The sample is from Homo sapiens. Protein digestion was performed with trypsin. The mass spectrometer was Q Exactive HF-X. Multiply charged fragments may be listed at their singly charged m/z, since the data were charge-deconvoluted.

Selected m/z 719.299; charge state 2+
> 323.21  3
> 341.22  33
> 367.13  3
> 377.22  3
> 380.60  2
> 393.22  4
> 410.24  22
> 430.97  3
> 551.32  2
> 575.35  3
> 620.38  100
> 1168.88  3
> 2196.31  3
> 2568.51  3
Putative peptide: unassigned
Observed mass: 1436.583 Da